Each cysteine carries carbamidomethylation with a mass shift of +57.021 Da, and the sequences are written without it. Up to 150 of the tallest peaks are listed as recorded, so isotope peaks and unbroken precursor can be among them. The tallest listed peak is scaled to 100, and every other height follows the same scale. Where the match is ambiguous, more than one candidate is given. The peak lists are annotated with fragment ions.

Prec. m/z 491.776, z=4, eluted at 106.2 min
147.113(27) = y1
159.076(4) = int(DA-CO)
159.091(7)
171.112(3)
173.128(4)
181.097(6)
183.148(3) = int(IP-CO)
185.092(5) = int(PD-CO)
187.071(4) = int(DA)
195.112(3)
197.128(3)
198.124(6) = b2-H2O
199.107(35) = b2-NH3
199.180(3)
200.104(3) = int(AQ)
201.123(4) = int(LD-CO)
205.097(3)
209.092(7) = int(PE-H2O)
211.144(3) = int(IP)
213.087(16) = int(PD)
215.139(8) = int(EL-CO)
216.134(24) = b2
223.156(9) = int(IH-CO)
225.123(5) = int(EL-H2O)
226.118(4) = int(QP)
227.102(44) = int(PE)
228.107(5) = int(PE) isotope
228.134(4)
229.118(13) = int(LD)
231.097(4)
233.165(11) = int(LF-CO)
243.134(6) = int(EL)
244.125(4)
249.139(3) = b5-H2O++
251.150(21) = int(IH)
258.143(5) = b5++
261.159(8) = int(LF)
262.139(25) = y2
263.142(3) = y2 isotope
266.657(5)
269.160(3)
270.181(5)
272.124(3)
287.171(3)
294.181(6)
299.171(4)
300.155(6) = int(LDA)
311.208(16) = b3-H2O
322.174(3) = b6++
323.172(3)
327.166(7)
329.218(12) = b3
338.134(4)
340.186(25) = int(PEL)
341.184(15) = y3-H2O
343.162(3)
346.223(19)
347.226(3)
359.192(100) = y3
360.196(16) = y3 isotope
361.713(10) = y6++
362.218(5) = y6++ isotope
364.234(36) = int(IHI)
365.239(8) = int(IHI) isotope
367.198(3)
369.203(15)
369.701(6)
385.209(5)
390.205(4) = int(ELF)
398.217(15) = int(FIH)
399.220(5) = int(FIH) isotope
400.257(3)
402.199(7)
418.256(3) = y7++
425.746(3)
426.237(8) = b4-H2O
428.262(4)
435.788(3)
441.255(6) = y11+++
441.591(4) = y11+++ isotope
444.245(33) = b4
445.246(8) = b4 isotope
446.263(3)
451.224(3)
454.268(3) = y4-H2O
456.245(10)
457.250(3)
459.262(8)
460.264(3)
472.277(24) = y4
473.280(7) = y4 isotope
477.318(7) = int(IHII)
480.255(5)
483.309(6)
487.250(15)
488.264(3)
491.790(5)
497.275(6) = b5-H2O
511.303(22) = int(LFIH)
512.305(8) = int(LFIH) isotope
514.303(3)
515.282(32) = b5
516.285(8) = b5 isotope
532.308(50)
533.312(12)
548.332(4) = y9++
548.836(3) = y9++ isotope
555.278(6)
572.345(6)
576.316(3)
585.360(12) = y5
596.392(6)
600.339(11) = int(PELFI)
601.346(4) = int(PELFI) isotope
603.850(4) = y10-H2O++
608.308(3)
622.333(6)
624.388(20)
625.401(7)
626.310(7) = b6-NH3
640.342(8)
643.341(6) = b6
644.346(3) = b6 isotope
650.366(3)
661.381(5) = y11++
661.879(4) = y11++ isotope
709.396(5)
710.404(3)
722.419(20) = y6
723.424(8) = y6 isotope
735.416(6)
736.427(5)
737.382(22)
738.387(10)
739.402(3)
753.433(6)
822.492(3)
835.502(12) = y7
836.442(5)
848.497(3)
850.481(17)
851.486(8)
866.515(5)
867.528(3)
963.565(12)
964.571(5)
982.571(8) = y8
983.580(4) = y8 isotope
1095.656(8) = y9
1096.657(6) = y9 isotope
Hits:
- SKLDAQPELFIHIIPDK 99%
Modified residues: none; Elemental formula: C91H146N22O26; Theoretical neutral mass: 1963.0779 Da; Intensity explained: 65%; Backbone bonds with an ion: 14 of 16; Precursor neutral mass: 1963.075 Da; Order not shown by the fragments: S1-K2, P7-E8

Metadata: The sample is from Glycine max. Enzymatic digestion was performed using trypsin. The instrument used was Q Exactive HF.